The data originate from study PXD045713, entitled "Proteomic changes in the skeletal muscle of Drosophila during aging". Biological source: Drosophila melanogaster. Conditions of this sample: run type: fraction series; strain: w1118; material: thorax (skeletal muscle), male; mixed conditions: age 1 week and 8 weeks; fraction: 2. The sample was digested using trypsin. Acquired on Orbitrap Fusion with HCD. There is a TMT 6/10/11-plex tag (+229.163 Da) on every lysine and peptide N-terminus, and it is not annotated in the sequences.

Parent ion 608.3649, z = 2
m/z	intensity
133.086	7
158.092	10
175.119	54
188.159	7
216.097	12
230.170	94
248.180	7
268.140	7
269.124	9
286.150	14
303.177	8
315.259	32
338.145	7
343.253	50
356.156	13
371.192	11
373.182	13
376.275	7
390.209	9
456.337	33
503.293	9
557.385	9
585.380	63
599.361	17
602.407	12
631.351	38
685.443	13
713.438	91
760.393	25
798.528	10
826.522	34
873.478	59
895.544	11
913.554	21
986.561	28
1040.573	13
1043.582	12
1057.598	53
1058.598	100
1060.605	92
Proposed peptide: LLEQLSQR 99%
PTMs: only the fixed ones | Monoisotopic mass: 1214.7186 Da | Share of listed intensity explained: 67% | Bond coverage: 7 of 7 | Protein's organism: Drosophila melanogaster | Precursor neutral mass: 1214.715 Da
Peak annotations: 158.092: y1-NH3; 175.119: y1; 216.097: int(SQ); 230.170: tag ion; 286.150: y2-NH3; 303.177: y2; 315.259: a1; 343.253: b1; 371.192: int(LEQ); 373.182: y3-NH3; 390.209: y3; 456.337: b2; 503.293: y4; 557.385: a3; 585.380: b3; 599.361: parent-H2O^2+; 631.351: y5; 685.443: a4; 713.438: b4; 760.393: y6; 798.528: a5; 826.522: b5; 873.478: y7; 895.544: b6-H2O; 913.554: b6